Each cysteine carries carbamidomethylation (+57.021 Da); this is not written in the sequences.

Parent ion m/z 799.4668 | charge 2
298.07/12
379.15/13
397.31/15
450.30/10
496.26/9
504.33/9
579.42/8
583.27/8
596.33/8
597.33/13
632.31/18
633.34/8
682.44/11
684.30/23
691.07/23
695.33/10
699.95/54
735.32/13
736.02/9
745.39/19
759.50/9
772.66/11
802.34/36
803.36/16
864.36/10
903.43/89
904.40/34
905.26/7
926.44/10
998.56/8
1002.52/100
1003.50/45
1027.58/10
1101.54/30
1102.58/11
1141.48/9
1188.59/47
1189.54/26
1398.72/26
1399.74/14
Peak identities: {"504.33": "y4", "579.42": "b6-17", "596.33": "b6", "632.31": "y5", "633.34": "y5+i", "691.07": "y13-18(2+)", "695.33": "b7", "699.95": "y13(2+)", "735.32": "y14(2+)", "745.39": "y6", "802.34": "y7", "803.36": "y7+i", "903.43": "y8", "904.40": "y8+i", "1002.52": "y9", "1003.50": "y9+i", "1101.54": "y10", "1102.58": "y10+i", "1188.59": "y11", "1189.54": "y11+i", "1398.72": "y13", "1399.74": "y13+i"}
Top candidate: KAPLSVVTGLQEVTR
Conf.: 0.99
Modified residues: none | Chemical formula: C70H124N20O22 | Explained intensity: 77% | Protein match: 60S ribosomal protein L7a (TCDM_01690, V5DPU1) | Location: 172-186 | Observed mass: 1596.919 Da | Order not fixed by the main ion series: P3-L4, E12-R15

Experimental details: Sample from Trypanosoma cruzi Dm28c. Conditions of this sample: strain: Dm28c; treatment: pull-down bait TcSub2. enzyme=trypsin. The instrument in this experiment was LTQ Orbitrap XL ETD. Fragment tolerance: 0.5 m/z.